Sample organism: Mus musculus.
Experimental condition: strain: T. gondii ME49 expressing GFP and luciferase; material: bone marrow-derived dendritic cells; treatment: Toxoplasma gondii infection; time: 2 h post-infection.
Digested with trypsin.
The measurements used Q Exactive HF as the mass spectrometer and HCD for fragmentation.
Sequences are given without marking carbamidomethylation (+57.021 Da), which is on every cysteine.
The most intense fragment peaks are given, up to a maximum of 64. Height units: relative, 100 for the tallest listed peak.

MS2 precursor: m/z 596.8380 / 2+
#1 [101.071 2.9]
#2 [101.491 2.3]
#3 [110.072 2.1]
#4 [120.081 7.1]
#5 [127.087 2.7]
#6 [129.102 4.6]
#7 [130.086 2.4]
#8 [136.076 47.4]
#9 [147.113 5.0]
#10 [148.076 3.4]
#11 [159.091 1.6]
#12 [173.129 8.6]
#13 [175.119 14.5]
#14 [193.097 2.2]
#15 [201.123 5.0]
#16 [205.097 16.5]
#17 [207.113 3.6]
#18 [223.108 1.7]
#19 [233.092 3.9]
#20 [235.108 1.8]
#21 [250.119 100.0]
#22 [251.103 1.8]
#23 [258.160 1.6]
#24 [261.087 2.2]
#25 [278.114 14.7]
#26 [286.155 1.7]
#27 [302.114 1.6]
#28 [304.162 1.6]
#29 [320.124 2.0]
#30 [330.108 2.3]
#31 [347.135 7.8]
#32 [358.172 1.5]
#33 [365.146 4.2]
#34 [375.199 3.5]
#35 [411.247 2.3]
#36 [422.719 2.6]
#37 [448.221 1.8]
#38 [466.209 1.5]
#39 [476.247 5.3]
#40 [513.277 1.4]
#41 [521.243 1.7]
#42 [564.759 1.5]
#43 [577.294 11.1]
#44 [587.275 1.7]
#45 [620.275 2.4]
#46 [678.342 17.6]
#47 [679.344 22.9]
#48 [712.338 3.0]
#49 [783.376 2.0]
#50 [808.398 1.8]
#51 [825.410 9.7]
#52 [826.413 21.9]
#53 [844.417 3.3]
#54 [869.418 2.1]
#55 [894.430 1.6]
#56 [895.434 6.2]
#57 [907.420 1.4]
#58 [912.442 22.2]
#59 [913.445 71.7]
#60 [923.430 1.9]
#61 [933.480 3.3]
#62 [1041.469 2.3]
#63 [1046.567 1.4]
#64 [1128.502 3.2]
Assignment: no peptide assigned
Measured neutral mass: 1191.661 Da